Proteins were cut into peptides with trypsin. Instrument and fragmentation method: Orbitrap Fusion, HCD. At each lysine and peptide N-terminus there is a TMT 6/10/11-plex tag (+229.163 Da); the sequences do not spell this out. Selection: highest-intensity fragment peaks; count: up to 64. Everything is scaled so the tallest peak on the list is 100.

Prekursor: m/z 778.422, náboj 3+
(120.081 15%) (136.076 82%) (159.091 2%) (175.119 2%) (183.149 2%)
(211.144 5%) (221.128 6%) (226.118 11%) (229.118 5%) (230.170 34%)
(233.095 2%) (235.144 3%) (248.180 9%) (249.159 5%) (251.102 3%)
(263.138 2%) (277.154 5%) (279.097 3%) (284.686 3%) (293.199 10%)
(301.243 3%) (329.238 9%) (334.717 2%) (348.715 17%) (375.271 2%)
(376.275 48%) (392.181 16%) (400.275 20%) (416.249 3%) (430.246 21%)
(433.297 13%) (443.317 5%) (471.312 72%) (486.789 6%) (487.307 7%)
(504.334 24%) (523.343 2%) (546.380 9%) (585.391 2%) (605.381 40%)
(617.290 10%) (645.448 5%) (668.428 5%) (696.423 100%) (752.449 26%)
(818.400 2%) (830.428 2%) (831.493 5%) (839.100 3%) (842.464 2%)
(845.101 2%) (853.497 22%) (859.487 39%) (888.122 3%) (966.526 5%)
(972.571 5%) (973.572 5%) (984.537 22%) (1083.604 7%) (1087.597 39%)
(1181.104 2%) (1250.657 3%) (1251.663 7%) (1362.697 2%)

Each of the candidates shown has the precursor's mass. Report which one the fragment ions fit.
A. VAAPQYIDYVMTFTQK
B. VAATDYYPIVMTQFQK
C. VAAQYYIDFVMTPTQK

Choose A, VAAPQYIDYVMTFTQK.

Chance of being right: 99%
Fragment assignments: b5+ = 696.423 | immonium Y = 136.076 | b3+ = 471.312 | y1+ = 376.275 | y3+ = 605.381 | b8+ = 1087.597 | b6+ = 859.487 | cleaved tag = 230.170 | y4+ = 752.449 | y2+ = 504.334 | y5+ = 853.497 | y6+ = 984.537 | b2+ = 400.275 | YID internal = 392.181 | immonium F = 120.081 | PQ internal = 226.118 | PQYID internal = 617.290 | b1+ = 329.238 | y2-NH3+ = 487.307 | y7+ = 1083.604 | a5+ = 668.428 | a3+ = 443.317 | b7+ isotope = 973.572 | YI-CO internal = 249.159 | a6+ = 831.493 | ID internal = 229.118 | y6-H2O+ = 966.526 | YI internal = 277.154 | b7+ = 972.571 | b9+ = 1250.657 | DY-CO internal = 251.102 | YV-CO internal = 235.144 | a1+ = 301.243 | DY internal = 279.097 | MT internal = 233.095 | YV internal = 263.138 | b6-NH3+ = 842.464